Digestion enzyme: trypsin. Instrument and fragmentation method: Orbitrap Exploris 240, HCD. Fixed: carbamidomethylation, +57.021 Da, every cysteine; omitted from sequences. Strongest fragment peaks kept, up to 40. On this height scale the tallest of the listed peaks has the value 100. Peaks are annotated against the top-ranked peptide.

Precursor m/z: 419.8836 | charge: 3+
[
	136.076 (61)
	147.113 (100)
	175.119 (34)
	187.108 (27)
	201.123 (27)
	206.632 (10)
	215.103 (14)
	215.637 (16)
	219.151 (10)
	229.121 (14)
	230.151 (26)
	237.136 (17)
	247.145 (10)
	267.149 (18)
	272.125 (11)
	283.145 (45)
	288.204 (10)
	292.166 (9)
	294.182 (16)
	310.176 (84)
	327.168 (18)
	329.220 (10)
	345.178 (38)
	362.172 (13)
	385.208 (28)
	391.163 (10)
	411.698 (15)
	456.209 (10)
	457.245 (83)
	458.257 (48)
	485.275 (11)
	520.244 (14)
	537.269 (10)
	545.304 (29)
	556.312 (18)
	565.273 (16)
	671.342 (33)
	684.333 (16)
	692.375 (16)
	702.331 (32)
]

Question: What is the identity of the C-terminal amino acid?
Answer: K = lysine.

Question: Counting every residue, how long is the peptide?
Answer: The peptide is 10 residues long.

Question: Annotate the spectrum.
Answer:
mz,ion
147.113,y1
310.176,y2
457.245,y3
556.312,y4
671.342,y5
230.151,b2
345.178,b3
458.257,b4
702.331,b6
292.166,y2-H2O
327.168,b3-H2O
187.108,int DV-CO
215.103,int DV
219.151,int VF-CO
247.145,int VF
362.172,int DVF
136.076,imm. Y

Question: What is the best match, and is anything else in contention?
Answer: TKDIEDVFYK (prob. 99%)